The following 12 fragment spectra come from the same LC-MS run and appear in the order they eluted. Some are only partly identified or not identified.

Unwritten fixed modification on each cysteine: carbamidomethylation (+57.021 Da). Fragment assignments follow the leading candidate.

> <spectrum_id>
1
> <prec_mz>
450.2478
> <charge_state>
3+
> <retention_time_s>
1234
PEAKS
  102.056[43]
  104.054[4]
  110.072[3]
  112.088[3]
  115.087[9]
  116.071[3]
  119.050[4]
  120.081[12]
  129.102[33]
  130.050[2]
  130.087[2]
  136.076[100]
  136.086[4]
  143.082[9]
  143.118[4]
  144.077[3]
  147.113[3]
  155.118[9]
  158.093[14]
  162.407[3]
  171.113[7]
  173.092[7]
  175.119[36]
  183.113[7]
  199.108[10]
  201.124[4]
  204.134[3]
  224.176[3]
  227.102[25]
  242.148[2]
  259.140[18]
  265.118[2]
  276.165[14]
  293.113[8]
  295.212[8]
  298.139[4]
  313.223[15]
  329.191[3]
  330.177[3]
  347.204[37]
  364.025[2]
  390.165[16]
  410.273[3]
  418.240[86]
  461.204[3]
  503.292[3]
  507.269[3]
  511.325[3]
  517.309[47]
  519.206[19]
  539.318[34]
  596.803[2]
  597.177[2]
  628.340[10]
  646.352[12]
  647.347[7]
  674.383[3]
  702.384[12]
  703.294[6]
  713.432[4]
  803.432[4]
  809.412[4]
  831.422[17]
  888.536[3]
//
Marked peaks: y1 +R (175.12), y2 +T (276.17), y3 +A (347.20), y4 +A (418.24), y5 +V (517.31), y6 +E (646.35), y7 +Y (809.41), b3 +KLA (313.22), b4 +P (410.27), b5 +E (539.32), b6 +Y (702.38), b7 +E (831.42), y1-NH3 (158.09), y2-NH3 (259.14), y3-H2O (329.19), y3-NH3 (330.18), y6-H2O (628.34), b2-H2O (224.18), b3-H2O (295.21), a5 (511.33), a6 (674.38), a7 (803.43), internal AA-CO (115.09), internal AA (143.08), internal VA-CO (143.12), internal VA (171.11), internal AT (173.09), internal PE-CO (199.11), internal PE (227.10), internal VAA (242.15), internal EY-CO (265.12), internal EY (293.11), internal APE (298.14), internal PEY (390.17), internal APEY (461.20), internal PEYE (519.21), immonium E (102.06), immonium R-NH3 (112.09), immonium Y (136.08)
Likeliest peptide: KLAPEYEVAATR via the M+1 peak - confident

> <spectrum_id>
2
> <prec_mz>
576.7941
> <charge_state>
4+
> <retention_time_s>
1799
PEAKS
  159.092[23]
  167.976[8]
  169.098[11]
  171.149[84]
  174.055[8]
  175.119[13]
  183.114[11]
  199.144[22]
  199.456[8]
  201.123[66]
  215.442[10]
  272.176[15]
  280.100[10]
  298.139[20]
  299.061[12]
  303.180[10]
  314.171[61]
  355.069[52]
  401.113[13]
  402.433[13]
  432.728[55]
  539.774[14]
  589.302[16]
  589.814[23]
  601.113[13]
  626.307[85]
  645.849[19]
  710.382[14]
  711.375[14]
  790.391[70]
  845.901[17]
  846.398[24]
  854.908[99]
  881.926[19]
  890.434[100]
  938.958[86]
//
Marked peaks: y1 +R (175.12), y7^2+ (432.73), y9^2+ +VD (539.77), y10^2+ +V (589.30), y11^2+ +L (645.85), y12^2+ +E (710.38), y13^2+ +C (790.39), y14^2+ +E (854.91), y15^2+ +A (890.43), y16^2+ +P (938.96), y16^3+ (626.31), b2 +VV (199.14), b3 +D (314.17), y14-H2O^2+ (845.90), y14-NH3^2+ (846.40), y15-NH3^2+ (881.93), a2 (171.15), internal PA (169.10), internal PAE (298.14)
Likeliest peptide: VVDLPAECELVVDRKACSSR via the M+1 peak - confident

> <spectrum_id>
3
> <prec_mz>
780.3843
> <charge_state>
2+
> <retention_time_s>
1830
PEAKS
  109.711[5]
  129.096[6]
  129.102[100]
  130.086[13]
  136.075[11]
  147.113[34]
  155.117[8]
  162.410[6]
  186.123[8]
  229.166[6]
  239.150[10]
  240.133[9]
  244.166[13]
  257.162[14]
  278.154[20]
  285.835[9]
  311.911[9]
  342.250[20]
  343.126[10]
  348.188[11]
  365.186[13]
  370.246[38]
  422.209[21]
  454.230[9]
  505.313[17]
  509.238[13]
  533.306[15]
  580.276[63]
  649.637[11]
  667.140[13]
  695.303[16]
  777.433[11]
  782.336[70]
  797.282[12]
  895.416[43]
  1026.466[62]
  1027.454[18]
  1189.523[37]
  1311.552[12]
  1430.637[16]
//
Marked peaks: y1 +K (147.11), y2 +M (278.15), y3 +S (365.19), y4 +G (422.21), y5 +S (509.24), y6 +A (580.28), y7 +D (695.30), y8 +S (782.34), y9 +I (895.42), y10 +M (1026.47), y11 +Y (1189.52), b2 +KG (186.12), b3 +A (257.16), b4 +L (370.25), b5 +Y (533.31), b7 +MI (777.43), y1-H2O (129.10), y1-NH3 (130.09), b3-H2O (239.15), b3-NH3 (240.13), a3 (229.17), a4 (342.25), a5 (505.31), immonium Y (136.08)
Likeliest peptide: KGALYMISDASGSMK via the M+1 peak - confident

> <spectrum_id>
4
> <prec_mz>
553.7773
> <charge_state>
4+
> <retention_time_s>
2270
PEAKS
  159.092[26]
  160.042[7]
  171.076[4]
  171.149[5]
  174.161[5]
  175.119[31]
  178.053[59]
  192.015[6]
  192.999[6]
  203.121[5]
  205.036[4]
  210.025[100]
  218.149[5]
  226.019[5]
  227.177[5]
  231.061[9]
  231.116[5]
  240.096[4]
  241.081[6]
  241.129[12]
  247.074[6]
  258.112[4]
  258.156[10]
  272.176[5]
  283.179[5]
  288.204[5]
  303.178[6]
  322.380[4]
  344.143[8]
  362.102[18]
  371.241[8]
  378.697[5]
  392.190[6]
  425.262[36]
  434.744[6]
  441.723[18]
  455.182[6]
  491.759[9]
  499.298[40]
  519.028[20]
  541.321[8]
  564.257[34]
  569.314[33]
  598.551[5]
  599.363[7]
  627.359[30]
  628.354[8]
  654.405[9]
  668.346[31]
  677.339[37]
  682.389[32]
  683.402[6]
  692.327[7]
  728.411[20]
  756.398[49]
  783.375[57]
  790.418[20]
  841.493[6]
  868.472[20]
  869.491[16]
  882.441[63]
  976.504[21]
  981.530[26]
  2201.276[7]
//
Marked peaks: y1 +R (175.12), y2 +L (288.20), y3 +H (425.26), y5 +QD (668.35), y6 +D (783.38), y6^2+ (392.19), y7 +V (882.44), y7^2+ (441.72), b2 +TR (258.16), b3 +L (371.24), b4 +Q (499.30), b5 +Q (627.36), b6 +E (756.40), b6^2+ (378.70), b7 +L (869.49), b2-NH3 (241.13), a5 (599.36), a7 (841.49), internal MV-CO (203.12), internal DD (231.06), internal MV (231.12), internal DM (247.07), internal LDD (344.14), internal DDM (362.10)
Likeliest peptide: TRLQQELDDMVVDQDHLR via the M+1 peak - confident

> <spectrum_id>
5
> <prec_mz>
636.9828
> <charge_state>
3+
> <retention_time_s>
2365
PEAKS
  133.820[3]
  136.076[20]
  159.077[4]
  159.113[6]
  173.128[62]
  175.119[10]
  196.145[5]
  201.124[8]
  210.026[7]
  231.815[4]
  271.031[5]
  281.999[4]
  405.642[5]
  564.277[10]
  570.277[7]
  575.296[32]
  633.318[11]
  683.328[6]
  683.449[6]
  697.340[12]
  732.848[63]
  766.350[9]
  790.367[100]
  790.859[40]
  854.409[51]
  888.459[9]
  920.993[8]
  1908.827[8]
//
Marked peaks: y1 +R (175.12), y6 (766.35), y9^2+ +NIR (575.30), y11^2+ +ED (697.34), y12^2+ +A (732.85), y13^2+ +D (790.37), y14^2+ +K (854.41), b2 +TV (201.12), a2 (173.13)
Likeliest peptide: TVKDAEDNIREMLMSR via the M+1 peak - fairly confident

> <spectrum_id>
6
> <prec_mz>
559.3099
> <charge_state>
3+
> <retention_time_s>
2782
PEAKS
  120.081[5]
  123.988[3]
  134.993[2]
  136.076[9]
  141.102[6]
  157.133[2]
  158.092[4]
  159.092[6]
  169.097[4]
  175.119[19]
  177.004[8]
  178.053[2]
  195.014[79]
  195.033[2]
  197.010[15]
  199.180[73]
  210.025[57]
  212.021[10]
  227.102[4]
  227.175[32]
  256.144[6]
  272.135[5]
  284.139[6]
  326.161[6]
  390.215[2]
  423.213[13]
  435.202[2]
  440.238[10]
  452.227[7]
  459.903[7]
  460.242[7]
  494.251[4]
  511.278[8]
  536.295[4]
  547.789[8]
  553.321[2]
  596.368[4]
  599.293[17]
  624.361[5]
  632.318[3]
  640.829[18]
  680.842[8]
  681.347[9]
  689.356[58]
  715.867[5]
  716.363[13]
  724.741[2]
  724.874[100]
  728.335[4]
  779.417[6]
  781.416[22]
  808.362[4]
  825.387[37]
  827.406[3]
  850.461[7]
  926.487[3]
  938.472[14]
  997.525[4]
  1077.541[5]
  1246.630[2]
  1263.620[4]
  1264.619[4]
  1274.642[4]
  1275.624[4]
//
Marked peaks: y1 +R (175.12), y3 +YN (452.23), y4 +F (599.29), y5 +E (728.34), y6 +P (825.39), y7 +I (938.47), y8^2+ +R (547.79), y9^2+ +W (640.83), y10^2+ +P (689.36), y10^3+ (459.90), y11^2+ +A (724.87), y12^2+ +I (781.42), b2 +II (227.18), y1-NH3 (158.09), y2-NH3 (272.14), y3-NH3 (435.20), y6-NH3 (808.36), y8-NH3 (1077.54), y9-NH3 (1263.62), y9-NH3^2+ (632.32), y10-NH3^2+ (680.84), y11-H2O^2+ (715.87), y11-NH3^2+ (716.36), a2 (199.18), internal AP-CO (141.10), internal AP (169.10), internal PE (227.10), internal PW-CO (256.14), internal PW (284.14), internal PWR (440.24), internal APWR (511.28), internal PWRI (553.32), internal PWRIPE (779.42), immonium F (120.08), immonium Y (136.08), immonium W (159.09), y10^3+ isotope (460.24), y10-NH3^2+ isotope (681.35), y9-NH3 isotope (1264.62)
Likeliest peptide: IIAPWRIPEFYNR via the M+1 peak - confident

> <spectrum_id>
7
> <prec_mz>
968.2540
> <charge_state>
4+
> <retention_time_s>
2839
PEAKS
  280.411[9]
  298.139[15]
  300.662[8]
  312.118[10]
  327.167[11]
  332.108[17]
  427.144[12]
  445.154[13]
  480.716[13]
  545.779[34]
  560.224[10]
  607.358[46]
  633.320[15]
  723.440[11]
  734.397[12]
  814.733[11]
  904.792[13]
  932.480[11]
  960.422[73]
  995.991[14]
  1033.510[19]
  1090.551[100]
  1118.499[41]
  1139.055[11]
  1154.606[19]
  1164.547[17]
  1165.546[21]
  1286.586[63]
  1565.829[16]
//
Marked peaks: y5 (633.32), y8 +PDD (960.42), y8^2+ (480.72), y10 +GT (1118.50), y12 +PA (1286.59), b11 (1154.61), internal PEA (298.14), internal PAGT (327.17)
Likeliest peptide: AKLQIVEEGGEPEAIINALGPKPNIPAGTPDDETVER via the M+2 peak - tentative or AKLQIVEEGGEPEAIIN(+0.98)ALGPKPNIPAGTPDDETVER via the M+1 peak - doubtful or AKLQIVEEGGEPEAIINALGPKPN(+0.98)IPAGTPDDETVER via the M+1 peak - doubtful
The 1 Da shift has two readings: isotope or deamidation.

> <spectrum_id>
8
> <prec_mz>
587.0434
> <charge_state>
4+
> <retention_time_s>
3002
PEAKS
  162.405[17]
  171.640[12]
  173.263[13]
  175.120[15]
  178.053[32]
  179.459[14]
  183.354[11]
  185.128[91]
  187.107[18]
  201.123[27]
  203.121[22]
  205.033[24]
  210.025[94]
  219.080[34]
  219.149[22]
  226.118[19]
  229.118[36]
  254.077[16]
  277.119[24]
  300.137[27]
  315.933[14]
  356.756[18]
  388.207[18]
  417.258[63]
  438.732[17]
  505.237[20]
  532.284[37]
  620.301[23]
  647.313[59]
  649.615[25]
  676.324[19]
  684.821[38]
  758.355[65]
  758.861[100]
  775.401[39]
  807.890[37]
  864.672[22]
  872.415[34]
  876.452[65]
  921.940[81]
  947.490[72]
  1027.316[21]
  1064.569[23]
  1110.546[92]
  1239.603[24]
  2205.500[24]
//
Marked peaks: y1 +R (175.12), y3 +KN (417.26), y4 +D (532.28), y5 +D (647.31), y6 +K (775.40), y6^2+ (388.21), y7 +T (876.45), y7^2+ (438.73), y8 +A (947.49), y9 +Y (1110.55), y10 +E (1239.60), y10^2+ (620.30), y11^2+ +E (684.82), y12^2+ +F (758.36), y13^2+ +V (807.89), y14^2+ +E (872.42), y15^2+ +V (921.94), b2 +AI (185.13), internal VS (187.11), internal VE-CO (201.12), internal SM (219.08), internal VE (229.12), internal FE (277.12), y12^2+ isotope (758.86)
Likeliest peptide: AIVSMVEVFEEYATKDDKNR via the M+1 peak - confident

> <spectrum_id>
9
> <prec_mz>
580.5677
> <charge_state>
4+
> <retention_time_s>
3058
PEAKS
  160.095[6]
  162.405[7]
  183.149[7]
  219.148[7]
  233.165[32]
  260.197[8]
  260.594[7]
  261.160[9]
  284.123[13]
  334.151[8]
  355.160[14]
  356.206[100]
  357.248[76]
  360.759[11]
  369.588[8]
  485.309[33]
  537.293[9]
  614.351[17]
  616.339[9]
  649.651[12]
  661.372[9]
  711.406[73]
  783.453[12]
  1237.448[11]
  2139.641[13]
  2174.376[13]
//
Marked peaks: y2 +LK (260.20), y3 +P (357.25), y5 +GA (485.31), y6 +E (614.35), y7 +P (711.41), y7^2+ (356.21), internal FI-CO (233.17), internal FI (261.16), internal PEG (284.12), internal APEG (355.16)
Likeliest peptide: ETKKEDLVFIFWAPEGAPLK via the M+1 peak - fairly confident

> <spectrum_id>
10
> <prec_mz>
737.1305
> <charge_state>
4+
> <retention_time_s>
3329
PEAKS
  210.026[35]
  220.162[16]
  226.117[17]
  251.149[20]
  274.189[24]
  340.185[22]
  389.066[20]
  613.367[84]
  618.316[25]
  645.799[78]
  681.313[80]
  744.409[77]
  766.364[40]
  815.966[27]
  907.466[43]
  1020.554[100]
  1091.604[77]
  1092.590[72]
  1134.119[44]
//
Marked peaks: y2 +VR (274.19), y5 +PLE (613.37), y6 +M (744.41), y7 +Y (907.47), y8 +L (1020.55), y9 +A (1091.60), b11^2+ (645.80), b12^2+ +A (681.31), b14^2+ +LG (766.36), b17^3+ +ALH (618.32), internal LH (251.15), internal PLE (340.19)
Likeliest peptide: HSCYDRSTLVAALGALHALYMPLEVR via the M+2 peak - fairly confident

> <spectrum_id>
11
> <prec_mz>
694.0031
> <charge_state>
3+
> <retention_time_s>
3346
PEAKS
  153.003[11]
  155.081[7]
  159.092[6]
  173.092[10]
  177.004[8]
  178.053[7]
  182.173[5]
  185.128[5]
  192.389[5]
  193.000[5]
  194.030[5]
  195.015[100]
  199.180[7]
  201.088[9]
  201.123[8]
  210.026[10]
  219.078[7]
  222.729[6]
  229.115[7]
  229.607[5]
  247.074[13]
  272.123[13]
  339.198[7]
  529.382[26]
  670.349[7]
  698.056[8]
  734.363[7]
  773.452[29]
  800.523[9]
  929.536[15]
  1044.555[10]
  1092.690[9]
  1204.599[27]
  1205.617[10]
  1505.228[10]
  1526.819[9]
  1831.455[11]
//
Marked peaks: y4 (529.38), y6 +ED (773.45), y8 +GV (929.54), y9 +D (1044.56), y10 +C (1204.60), b2 +EA (201.09), b3 +A (272.12), a2 (173.09)
Likeliest peptide: EAALIDMMCDGVEDLRLK via the M+1 peak - fairly confident

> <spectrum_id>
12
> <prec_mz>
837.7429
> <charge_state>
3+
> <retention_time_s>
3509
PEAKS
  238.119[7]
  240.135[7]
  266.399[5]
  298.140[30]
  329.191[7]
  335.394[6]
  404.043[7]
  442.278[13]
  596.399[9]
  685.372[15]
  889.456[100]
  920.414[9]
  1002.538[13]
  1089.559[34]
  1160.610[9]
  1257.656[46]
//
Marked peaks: y3 +GPR (329.19), y4 +L (442.28), y6 +NE (685.37), y8 +GF (889.46), y9 +L (1002.54), y10 +S (1089.56), y11 +A (1160.61), y12 +P (1257.66), b3-H2O (240.14), internal PAE (298.14)
Likeliest peptide: GSLFTDSTFPAEPASLGFNELGPR via the M+1 peak - fairly confident

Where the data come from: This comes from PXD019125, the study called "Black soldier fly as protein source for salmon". The sample material stems from Salmo salar. The study tested how diets with graded levels of black soldier fly larvae meal or paste, replacing part of the protein of a fishmeal and plant protein control diet, affect gut health, immune response and the skin mucus proteome of pre-smolt Atlantic salmon. Seven diets (two controls, three larvae meal levels, two larvae paste levels) were fed to triplicate tanks for seven weeks, and skin mucus from three fish per diet was analysed by label-free proteomics. The sample: material: skin mucus; time: 7 weeks of feeding. Digestion enzyme: trypsin. Measured on Q Exactive (HCD).